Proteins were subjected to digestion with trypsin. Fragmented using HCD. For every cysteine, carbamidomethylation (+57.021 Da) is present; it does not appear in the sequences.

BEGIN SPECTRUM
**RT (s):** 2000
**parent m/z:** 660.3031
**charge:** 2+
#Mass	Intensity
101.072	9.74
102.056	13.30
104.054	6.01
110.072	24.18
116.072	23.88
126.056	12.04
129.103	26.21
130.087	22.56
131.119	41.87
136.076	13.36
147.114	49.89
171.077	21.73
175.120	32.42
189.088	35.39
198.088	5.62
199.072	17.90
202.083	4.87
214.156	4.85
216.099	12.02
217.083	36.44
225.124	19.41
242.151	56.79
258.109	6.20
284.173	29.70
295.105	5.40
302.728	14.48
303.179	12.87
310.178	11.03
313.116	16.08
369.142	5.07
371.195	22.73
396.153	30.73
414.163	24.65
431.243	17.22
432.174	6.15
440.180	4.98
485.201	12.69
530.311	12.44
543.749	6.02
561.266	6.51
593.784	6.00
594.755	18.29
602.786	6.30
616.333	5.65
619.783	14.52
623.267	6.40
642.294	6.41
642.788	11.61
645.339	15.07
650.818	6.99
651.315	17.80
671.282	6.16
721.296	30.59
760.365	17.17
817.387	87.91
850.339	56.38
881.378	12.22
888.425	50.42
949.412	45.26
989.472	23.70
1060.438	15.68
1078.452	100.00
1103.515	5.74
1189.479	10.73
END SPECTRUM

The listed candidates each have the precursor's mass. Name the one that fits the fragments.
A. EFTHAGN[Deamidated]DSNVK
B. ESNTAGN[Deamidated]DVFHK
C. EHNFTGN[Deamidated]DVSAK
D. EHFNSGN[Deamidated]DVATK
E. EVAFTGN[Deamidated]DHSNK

B, that is, ESNTAGN[Deamidated]DVFHK. The b and y ion matches total 1 for A, 12 for B, 1 for C, 1 for D and 1 for E.

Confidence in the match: very high, 99%
Marked peaks: 102.056 a1, 110.072 imm(H), 129.103 y1-H2O, 130.087 y1-NH3, 147.114 y1, 189.088 a2, 199.072 b2-H2O, 217.083 b2, 284.173 y2, 313.116 b3-H2O, 414.163 b4-H2O, 431.243 y3, 432.174 b4, 485.201 b5-H2O, 530.311 y4, 543.749 y10-NH3^2, 645.339 y5, 760.365 y6, 817.387 y7, 888.425 y8, 989.472 y9, 1103.515 y10